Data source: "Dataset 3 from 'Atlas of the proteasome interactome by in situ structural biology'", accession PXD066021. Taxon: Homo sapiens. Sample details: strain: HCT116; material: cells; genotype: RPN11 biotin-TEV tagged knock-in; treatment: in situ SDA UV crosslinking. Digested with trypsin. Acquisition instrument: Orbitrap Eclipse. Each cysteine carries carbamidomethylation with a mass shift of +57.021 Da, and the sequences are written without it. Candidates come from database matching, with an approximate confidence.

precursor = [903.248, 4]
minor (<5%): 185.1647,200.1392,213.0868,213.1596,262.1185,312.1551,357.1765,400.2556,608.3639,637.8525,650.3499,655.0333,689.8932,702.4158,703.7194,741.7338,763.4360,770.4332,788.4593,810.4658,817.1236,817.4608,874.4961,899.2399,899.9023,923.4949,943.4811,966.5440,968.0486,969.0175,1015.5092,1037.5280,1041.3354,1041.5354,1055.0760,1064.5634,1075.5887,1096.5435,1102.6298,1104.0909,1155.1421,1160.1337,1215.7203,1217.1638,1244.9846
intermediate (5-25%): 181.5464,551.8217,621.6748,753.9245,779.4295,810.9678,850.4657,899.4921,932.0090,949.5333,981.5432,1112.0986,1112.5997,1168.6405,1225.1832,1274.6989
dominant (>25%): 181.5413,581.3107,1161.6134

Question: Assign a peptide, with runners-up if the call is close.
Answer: TGKLPINHQIIYQLQDVFNLLPDVSLQEFVK - 0.99

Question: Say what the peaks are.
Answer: 650.3499: y(5), 763.4360: y(6), 850.4657: y(7), 949.5333: y(8), 1064.5634: y(9), 1161.6134: y(10), 581.3107: y(10)^2+, 1274.6989: y(11), 637.8525: y(11)^2+, 400.2556: b(4), 1102.6298: b(10), 551.8217: b(10)^2+, 1215.7203: b(11), 608.3639: b(11)^2+, 689.8932: b(12)^2+, 753.9245: b(13)^2+, 810.4658: b(14)^2+, 874.4961: b(15)^2+, 932.0090: b(16)^2+, 621.6748: b(16)^3+, 981.5432: b(17)^2+, 1055.0760: b(18)^2+, 703.7194: b(18)^3+, 1112.0986: b(19)^2+, 741.7338: b(19)^3+, 1168.6405: b(20)^2+, 779.4295: b(20)^3+, 1225.1832: b(21)^2+, 817.1236: b(21)^3+, 923.4949: b(16)-17^2+, 1160.1337: b(20)-17^2+, 213.0868: int. PD, 262.1185: int. FN, 312.1551: int. PDV, 357.1765: int. LQD, 810.9678: b(14)^2+ iso1, 817.4608: b(21)^3+ iso1, 1112.5997: b(19)^2+ iso1

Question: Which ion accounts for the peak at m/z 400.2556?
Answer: The signal at m/z 400.2556 corresponds to b(4), namely the first 4 residues (TGKL), charge 1+.

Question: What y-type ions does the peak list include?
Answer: y5, y6, y7, y8, y9, y10 and y11.

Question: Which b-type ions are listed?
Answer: b4, b10, b11, b12, b13, b14, b15, b16, b17, b18, b19, b20 and b21.